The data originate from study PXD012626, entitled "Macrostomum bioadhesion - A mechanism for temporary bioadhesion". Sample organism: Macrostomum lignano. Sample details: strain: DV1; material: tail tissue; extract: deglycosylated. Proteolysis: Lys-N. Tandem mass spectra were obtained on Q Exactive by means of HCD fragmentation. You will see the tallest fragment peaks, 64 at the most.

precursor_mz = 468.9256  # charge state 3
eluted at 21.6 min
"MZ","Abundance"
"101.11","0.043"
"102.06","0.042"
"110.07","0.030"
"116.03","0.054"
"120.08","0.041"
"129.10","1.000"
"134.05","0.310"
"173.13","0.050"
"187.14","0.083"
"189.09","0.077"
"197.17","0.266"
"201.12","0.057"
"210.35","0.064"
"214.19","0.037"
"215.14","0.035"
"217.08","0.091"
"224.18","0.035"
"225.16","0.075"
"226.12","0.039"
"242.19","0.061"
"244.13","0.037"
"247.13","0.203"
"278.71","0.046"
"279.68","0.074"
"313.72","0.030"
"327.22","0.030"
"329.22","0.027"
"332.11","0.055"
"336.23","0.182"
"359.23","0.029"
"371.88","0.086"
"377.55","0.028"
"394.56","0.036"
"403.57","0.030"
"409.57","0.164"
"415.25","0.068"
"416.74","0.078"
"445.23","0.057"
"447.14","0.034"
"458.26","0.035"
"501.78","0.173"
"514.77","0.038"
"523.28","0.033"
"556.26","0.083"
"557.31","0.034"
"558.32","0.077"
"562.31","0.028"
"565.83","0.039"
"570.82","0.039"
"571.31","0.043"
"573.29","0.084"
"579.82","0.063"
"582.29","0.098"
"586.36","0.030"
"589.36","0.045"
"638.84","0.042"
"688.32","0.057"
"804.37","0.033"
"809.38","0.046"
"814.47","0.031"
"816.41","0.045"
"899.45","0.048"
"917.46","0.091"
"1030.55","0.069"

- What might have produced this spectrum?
  KISEDDKKTILD (confident)

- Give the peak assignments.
  101.11 -> a1, 102.06 -> imm(E), 116.03 -> y1-18, 134.05 -> y1, 214.19 -> a2, 224.18 -> b2-18, 225.16 -> b2-17, 242.19 -> b2, 247.13 -> y2, 329.22 -> b3, 332.11 -> int SED, 359.23 -> y6^2, 416.74 -> y7^2, 447.14 -> int SEDD, 458.26 -> b4, 514.77 -> b9-17^2, 523.28 -> b9^2, 556.26 -> b5-17, 570.82 -> b10-18^2, 571.31 -> b10-17^2, 573.29 -> b5, 579.82 -> b10^2, 582.29 -> y10^2, 589.36 -> y5, 638.84 -> y11^2, 688.32 -> b6, 814.47 -> y7-18, 816.41 -> b7

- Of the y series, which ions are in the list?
  y1, y2, y5, y6, y7, y10 and y11.

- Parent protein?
  Heat shock cognate 71 kDa protein (A0A1I8HDS6), residues 563 to 574 (shared; other genes: 7).

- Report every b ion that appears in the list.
  b2, b3, b4, b5, b6, b7, b9 and b10.